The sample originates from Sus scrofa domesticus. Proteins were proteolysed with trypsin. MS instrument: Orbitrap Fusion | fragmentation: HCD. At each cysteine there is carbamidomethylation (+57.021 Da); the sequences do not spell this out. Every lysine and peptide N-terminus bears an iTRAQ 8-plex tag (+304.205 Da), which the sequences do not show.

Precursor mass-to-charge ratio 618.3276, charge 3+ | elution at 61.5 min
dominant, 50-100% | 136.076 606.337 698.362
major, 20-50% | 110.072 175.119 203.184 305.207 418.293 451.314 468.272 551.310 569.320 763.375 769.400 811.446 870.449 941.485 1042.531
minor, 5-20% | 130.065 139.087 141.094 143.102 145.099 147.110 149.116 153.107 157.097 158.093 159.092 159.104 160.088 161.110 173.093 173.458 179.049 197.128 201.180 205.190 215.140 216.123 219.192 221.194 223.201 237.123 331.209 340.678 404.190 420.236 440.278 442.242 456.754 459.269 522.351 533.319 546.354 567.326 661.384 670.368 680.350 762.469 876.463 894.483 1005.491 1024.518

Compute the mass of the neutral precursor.
A neutral mass of 1851.961 Da follows from (m/z − 1.00728) × 3.

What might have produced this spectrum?
YTEITATYFQGVR
ID confidence: 99%

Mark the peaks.
136.08 Imm-Y | 145.10 int(TA-CO) | 157.10 int(GV) | 158.09 y1-NH3 | 173.09 int(TA) | 175.12 y1 | 197.13 int(IT-H2O) | 215.14 int(IT) | 331.21 y3 | 440.28 a1 | 442.24 y4-NH3 | 459.27 y4 | 468.27 b1 | 551.31 b2-H2O | 569.32 b2 | 606.34 y5 | 670.37 a3 | 680.35 b3-H2O | 698.36 b3 | 769.40 y6 | 811.45 b4 | 870.45 y7 | 894.48 b5-H2O | 941.49 y8 | 1024.52 y9-H2O | 1042.53 y9

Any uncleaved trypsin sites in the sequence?
No missed sites.